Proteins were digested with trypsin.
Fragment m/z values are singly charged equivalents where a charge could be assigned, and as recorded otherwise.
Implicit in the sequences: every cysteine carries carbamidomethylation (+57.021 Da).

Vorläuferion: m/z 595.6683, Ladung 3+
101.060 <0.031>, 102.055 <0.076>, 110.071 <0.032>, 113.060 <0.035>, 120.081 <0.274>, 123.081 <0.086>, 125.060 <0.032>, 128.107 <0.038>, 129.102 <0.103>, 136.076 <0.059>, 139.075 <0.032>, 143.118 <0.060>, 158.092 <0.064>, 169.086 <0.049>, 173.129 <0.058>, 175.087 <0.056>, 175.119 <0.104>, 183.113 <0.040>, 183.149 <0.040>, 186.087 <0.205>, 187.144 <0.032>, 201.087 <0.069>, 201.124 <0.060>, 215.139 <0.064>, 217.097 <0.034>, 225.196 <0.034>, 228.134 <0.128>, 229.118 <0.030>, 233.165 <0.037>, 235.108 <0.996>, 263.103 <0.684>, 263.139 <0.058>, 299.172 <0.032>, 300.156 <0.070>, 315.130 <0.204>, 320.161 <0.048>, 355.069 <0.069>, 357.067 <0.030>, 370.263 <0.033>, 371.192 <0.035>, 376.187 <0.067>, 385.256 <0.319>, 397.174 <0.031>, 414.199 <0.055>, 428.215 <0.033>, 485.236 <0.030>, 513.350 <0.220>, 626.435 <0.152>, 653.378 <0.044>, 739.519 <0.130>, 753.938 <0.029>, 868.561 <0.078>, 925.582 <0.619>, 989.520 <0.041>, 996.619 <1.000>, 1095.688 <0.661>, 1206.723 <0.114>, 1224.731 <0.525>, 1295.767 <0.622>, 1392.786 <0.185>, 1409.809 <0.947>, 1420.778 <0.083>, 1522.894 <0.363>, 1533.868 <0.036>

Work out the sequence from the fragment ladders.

A precursor at m/z 595.6683 with charge 3+ means a neutral mass of 1783.983 Da.

In the y series, reading runs from the C-terminus and begins at water plus a proton (19.018):
y1 175.119: +156.101 = R
y3 385.256: +210.137 = a gap consistent with L/I + P
y4 513.350: +128.094 = K
y5 626.435: +113.085 = L/I
y6 739.519: +113.084 = L/I
y7 868.561: +129.042 = E
y8 925.582: +57.021 = G
y9 996.619: +71.037 = A
y10 1095.688: +99.069 = V
y11 1224.731: +129.043 = E
y12 1295.767: +71.036 = A
y13 1409.809: +114.042 = N
y14 1522.894: +113.085 = L/I
Subtracting the last y ion from MH+: 262.10 = a gap consistent with D + F, or M + M

From a start of one proton (1.007), the b ions read from the N-terminal end:
b2 263.103: +262.096 = a gap consistent with D + F, or M + M
b3 376.187: +113.084 = L/I

These steps get as far as <262.096>LNAEVAGELLK<210.137>R, leaving the gaps open. Mass does not tell L from I, so L stands for either.

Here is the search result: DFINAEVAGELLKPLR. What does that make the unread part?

DF weighs 262.095, for the gap of 262.096.
PL weighs 210.137, for the gap of 210.137.
Peptide mass: 1783.983 Da (calculated).

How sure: 99%
Peak annotations: 996.62 is y9, 235.11 is a2, 1409.81 is y13, 263.10 is b2, 1095.69 is y10, 1295.77 is y12, 925.58 is y8, 1224.73 is y11, 1522.89 is y14, 385.26 is y3, 120.08 is imm F, 513.35 is y4, 186.09 is int. NA, 315.13 is int. NAE, 1392.79 is y13-NH3, 626.44 is y5, 739.52 is y6, 228.13 is int. IN, 1206.72 is y11-H2O, 175.12 is y1, 868.56 is y7, 102.06 is imm E, 300.16 is int. AEV, 201.09 is int. AE, 376.19 is b3, 158.09 is y1-NH3, 201.12 is int. EV-CO, 414.20 is int. NAEV, 371.19 is int. AEVA, 370.26 is y6²⁺, 428.22 is int. INAE, 299.17 is int. INA, 229.12 is int. EV